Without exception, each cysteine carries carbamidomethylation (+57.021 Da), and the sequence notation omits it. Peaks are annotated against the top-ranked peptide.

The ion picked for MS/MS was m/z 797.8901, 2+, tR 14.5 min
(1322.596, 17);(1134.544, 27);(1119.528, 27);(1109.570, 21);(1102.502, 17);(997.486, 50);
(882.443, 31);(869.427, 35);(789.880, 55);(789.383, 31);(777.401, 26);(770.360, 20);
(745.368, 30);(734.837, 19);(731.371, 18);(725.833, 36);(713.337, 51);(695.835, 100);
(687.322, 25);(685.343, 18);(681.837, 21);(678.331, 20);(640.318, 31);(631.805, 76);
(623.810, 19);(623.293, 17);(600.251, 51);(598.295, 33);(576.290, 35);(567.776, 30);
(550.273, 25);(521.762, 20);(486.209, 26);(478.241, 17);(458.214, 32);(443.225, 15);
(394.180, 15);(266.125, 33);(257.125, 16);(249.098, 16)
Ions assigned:
mz,ion
257.125,QQ internal
266.125,QH internal
394.180,QHQ internal
443.225,y4-H2O+
458.214,a4+
486.209,b4+
567.776,b10++
598.295,y5+
600.251,b5+
623.293,b11-NH3++
631.805,b11++
685.343,a6+
687.322,b12-NH3++
695.835,b12++
713.337,b6+
745.368,b13++
770.360,b7+
789.383,precursor-NH3++
789.880,precursor-NH3++ isotope
869.427,b8+
882.443,y8+
997.486,b9+
1109.570,y10+
1134.544,b10+
Match: YGQHNIGVQHQQVS 99%
Calculated mass: 1593.7648 Da | Precursor error: +0.5 ppm | Share of listed intensity explained: 70% | Bond coverage: 10 of 13 | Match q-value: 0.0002 | Residues whose order the peaks leave open: Y1-H4

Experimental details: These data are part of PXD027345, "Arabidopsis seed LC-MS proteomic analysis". The specimen is from Arabidopsis thaliana. Experimental condition: strain: Columbia-0; material: germinating seeds; genotype: wild type; extract: total protein, chloroform/methanol precipitation, tryptic digest. Protease used: trypsin. Recorded with HCD fragmentation (instrument: Q Exactive HF).